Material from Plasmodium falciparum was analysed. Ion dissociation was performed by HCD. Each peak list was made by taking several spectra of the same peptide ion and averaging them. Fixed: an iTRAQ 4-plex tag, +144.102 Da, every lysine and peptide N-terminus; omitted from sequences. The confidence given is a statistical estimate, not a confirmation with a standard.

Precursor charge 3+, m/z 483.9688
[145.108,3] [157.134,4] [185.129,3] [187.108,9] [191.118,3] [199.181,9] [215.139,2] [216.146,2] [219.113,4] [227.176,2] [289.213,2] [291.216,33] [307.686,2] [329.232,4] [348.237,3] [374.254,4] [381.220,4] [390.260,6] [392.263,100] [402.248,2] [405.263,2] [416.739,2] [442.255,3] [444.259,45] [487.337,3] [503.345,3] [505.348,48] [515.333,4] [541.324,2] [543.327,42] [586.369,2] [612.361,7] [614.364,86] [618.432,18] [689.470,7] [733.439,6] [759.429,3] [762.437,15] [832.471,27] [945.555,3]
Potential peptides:
1) ALDVAFALITK (prob. 0.99)
Calculated monoisotopic mass: 1448.8846 Da
Explained intensity: 86%
Order not shown by the fragments: none
Labelled peaks: 291.216 (y1) | 392.263 (y2) | 505.348 (y3) | 618.432 (y4) | 689.470 (y5) | 216.146 (b1) | 329.232 (b2) | 444.259 (b3) | 543.327 (b4) | 614.364 (b5) | 832.471 (b7) | 945.555 (b8) | 374.254 (y2-H2O) | 487.337 (y3-H2O) | 515.333 (a4) | 586.369 (a5) | 157.134 (int. AL-CO) | 185.129 (int. AL) | 191.118 (int. AF-CO) | 199.181 (int. LI-CO) | 215.139 (int. IT) | 219.113 (int. AF) | 227.176 (int. LI) | 145.108 (cleaved tag)